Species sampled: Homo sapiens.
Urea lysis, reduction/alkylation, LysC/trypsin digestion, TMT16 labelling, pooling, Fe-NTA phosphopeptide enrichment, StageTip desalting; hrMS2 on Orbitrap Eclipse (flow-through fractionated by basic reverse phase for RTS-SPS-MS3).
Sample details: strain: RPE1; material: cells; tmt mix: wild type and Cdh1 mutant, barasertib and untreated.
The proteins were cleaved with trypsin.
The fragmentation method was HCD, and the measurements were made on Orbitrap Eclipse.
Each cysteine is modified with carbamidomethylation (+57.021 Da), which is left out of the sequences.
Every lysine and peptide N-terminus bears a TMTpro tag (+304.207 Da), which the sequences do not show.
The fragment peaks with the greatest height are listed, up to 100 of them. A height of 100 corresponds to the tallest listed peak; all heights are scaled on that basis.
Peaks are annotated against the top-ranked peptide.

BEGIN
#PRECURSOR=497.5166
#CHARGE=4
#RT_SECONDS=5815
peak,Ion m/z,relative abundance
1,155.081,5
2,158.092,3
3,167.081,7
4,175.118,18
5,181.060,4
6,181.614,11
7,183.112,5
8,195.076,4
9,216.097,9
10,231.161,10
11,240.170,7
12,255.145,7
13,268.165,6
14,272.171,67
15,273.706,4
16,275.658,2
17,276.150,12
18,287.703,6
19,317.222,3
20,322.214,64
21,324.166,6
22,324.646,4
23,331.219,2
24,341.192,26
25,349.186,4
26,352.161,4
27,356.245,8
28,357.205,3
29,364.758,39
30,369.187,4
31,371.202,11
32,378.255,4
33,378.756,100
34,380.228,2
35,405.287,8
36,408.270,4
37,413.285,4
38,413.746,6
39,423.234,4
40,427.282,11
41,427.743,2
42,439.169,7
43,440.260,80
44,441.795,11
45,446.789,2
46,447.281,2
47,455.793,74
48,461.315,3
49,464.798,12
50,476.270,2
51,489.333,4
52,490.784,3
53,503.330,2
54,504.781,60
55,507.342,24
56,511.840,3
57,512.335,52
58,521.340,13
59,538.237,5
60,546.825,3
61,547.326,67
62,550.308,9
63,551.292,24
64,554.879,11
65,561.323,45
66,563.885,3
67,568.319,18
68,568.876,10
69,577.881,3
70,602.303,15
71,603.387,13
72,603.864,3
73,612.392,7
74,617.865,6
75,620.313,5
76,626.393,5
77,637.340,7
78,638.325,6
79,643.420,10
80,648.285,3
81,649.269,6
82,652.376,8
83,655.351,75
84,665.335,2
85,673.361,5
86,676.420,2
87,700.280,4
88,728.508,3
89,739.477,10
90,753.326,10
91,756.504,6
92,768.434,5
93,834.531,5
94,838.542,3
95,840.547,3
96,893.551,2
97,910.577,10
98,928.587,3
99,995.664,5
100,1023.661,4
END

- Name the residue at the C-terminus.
  R = arginine.

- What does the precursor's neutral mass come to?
  1986.037 Da [(m/z − 1.00728) × 4].

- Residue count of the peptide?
  Number of residues: 14.

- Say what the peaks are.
  - y(1) +R, 175.118
- y(2) +P, 272.171
- y(3) +S[Phospho], 439.169
- y(4) +V, 538.237
- y(6) +SQ, 753.326
- b(1) +R, 461.315
- b(1)^2+, 231.161
- b(2)^2+ +L, 287.703
- b(3)^2+ +S[Phospho], 371.202
- b(4)^2+ +L, 427.743
- b(5)^2+ +P, 476.270
- b(6)^2+ +G, 504.781
- b(7)^2+ +L, 561.323
- b(8)^2+ +L, 617.865
- y(1)-NH3, 158.092
- y(2)-NH3, 255.145
- y(3)-H3PO4, 341.192
- y(4)-H3PO4, 440.260
- y(5)-H3PO4, 568.319
- y(5)-H2O, 648.285
- y(5)-NH3, 649.269
- y(5)-H2O^2+, 324.646
- y(6)-H3PO4, 655.351
- y(7)-H3PO4, 768.434
- b(3)-H3PO4, 643.420
- b(3)-H3PO4^2+, 322.214
- b(4)-H3PO4, 756.504
- b(4)-H3PO4^2+, 378.756
- b(5)-H3PO4^2+, 427.282
- b(6)-H3PO4, 910.577
- b(6)-H3PO4^2+, 455.793
- b(7)-H3PO4, 1023.661
- b(7)-H3PO4^2+, 512.335
- b(8)-H3PO4^2+, 568.876
- b(9)-H3PO4^2+, 612.392
- b(9)-H2O^2+, 652.376
- b(10)-H3PO4^2+, 676.420
- int. PG, 155.081
- int. SQ, 216.097
- int. LPG, 268.165

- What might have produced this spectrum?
  RLS[Phospho]LPGLLSQVS[Phospho]PR (prob. 0.99)